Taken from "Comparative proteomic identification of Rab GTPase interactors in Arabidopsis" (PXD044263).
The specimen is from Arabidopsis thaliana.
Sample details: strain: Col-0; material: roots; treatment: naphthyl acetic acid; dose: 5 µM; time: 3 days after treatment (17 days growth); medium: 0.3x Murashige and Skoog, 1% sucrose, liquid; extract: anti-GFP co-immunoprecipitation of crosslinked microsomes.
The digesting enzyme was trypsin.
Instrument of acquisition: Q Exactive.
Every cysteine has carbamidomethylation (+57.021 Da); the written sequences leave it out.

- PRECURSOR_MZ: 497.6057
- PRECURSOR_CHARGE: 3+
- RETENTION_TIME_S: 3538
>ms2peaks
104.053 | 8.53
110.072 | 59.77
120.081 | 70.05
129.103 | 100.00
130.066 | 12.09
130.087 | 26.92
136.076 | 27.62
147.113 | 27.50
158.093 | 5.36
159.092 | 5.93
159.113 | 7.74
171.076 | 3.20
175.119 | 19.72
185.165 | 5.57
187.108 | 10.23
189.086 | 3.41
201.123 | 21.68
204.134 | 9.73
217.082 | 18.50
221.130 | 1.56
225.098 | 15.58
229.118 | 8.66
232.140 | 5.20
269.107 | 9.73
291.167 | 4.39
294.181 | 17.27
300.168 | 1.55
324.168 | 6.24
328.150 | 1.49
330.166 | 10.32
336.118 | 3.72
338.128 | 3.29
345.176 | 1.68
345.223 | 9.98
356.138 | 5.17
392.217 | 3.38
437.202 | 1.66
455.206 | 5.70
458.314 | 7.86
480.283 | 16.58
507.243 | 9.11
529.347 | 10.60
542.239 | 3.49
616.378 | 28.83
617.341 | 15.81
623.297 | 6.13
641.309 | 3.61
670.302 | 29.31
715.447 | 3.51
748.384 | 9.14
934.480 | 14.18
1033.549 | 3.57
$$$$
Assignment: KTDIVSVMHSVFK
How sure: high
Modified residues: none
Formula: C67H111N17O19S
Theoretical neutral mass: 1489.7963 Da
Intensity explained: 56%
Bond coverage: 8 of 12
Ion assignments: imm(M) 104.053; imm(H) 110.072; imm(F) 120.081; y1-H2O 129.103; y1-NH3 130.087; y1 147.113; y2 294.181; y5-H2O++ 300.168; internal HSV 324.168; b3-NH3 328.150; internal TDI 330.166; internal MHS-H2O 338.128; b3 345.176; internal MHS 356.138; internal SVMH 455.206; y4 480.283; y5 617.341; y6 748.384; y8 934.480; y9 1033.549